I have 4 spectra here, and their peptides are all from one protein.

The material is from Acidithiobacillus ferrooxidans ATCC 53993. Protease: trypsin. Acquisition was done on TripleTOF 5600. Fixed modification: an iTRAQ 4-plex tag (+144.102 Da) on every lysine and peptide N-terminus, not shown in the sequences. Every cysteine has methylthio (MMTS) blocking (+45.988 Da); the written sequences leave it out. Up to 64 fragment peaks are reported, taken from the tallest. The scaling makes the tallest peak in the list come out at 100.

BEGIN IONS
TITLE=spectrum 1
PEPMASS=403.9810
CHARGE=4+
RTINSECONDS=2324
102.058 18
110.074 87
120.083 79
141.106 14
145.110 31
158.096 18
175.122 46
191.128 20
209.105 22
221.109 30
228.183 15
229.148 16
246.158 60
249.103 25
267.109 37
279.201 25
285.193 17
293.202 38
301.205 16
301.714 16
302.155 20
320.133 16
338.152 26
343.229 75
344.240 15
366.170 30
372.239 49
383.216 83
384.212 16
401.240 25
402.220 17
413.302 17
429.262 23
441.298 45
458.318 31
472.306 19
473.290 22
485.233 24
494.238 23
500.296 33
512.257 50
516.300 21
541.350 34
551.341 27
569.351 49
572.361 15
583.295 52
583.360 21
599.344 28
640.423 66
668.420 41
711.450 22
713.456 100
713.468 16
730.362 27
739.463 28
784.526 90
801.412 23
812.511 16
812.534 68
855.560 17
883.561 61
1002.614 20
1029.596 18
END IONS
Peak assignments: 175.122 y1, 246.158 y2, 383.216 y3, 512.257 y4, 583.295 y5, 730.362 y6, 801.412 y7, 293.202 b3^2, 713.456 b4, 812.534 b5, 883.561 b6, 551.341 b8^2, 494.238 y4-H2O, 784.526 a5, 110.074 immonium H, 120.083 immonium F, 145.110 intact tag
Possible sequences:
1. PAKQVAFAEHAR [secure]

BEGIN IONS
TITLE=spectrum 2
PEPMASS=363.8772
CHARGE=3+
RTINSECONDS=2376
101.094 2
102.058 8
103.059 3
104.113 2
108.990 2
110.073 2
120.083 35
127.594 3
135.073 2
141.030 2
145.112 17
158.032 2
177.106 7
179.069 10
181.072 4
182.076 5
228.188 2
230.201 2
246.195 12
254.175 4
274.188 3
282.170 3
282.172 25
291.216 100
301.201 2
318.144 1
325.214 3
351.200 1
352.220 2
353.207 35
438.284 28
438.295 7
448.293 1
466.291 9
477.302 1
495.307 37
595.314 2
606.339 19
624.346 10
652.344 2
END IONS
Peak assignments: 291.216 y1, 438.284 y2, 495.307 y3, 624.346 y4, 282.170 b1, 353.207 b2, 177.106 b2^2, 466.291 b3, 274.188 y1-NH3, 606.339 y4-H2O, 254.175 a1, 325.214 a2, 438.295 a3, 110.073 immonium H, 120.083 immonium F
Possible sequences:
1. HALEGFK [secure]

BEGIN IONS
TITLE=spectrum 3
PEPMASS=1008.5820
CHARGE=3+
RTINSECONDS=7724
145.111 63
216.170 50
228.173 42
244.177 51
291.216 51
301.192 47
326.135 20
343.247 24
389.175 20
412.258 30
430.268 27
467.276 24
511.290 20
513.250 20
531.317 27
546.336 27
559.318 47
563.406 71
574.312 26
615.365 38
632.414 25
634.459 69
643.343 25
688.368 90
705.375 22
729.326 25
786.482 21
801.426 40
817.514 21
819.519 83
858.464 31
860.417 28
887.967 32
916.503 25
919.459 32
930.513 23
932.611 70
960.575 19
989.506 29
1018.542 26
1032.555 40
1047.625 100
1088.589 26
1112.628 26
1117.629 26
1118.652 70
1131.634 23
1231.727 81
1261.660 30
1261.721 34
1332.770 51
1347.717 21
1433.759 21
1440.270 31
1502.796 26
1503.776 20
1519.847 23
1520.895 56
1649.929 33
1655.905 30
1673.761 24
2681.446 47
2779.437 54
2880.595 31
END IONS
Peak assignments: 291.216 y1, 563.406 y2, 634.459 y3, 819.519 y5, 932.611 y6, 1047.625 y7, 1520.895 y12, 1649.929 y13, 2681.446 y21, 244.177 b1, 343.247 b2, 559.318 b4, 688.368 b5, 858.464 b7, 989.506 b8, 1261.721 b9, 887.967 b14-H2O^2, 145.111 intact tag
Possible sequences:
1. VVSEEIGMKLESTTLADLGQAKK [secure]

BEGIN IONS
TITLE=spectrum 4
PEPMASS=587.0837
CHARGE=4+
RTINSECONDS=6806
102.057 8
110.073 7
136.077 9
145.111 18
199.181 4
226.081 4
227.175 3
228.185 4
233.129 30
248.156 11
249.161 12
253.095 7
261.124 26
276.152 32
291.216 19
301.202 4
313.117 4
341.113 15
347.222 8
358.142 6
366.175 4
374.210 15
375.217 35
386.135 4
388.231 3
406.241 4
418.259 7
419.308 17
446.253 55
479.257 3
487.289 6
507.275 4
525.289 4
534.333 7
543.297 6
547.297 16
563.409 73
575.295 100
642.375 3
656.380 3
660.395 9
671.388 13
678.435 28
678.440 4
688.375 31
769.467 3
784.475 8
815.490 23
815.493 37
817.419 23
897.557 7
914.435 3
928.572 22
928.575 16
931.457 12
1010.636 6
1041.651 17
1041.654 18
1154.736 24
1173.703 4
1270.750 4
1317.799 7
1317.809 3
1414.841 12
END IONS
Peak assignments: 291.216 y1, 563.409 y2, 678.440 y3, 815.493 y4, 928.575 y5, 1041.654 y6, 1154.736 y7, 1317.809 y8, 1414.841 y9, 276.152 b1, 375.217 b2, 446.253 b3, 575.295 b4, 688.375 b5, 817.419 b6, 931.457 b7, 914.435 b7-NH3, 248.156 a1, 347.222 a2, 418.259 a3, 547.297 a4, 199.181 IL-CO internal, 227.175 IL internal, 233.129 PY-CO internal, 261.124 PY internal, 366.175 LHD internal, 388.231 DK internal, 479.257 LLHD internal, 487.289 PYIL internal, 525.289 HDK internal, 110.073 immonium H, 136.077 immonium Y
Possible sequences:
1. MVAELENPYILLHDKK [secure]

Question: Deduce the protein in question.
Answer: Chaperonin GroEL (groEL, B5EN19).

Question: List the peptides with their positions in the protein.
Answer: PAKQVAFAEHAR (2-13), MVAELENPYILLHDKK (211-226), VVSEEIGMKLESTTLADLGQAKK (300-322), HALEGFK (424-430).

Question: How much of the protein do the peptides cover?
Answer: The peptides cover 58 of the 551 residues, i.e. 11%.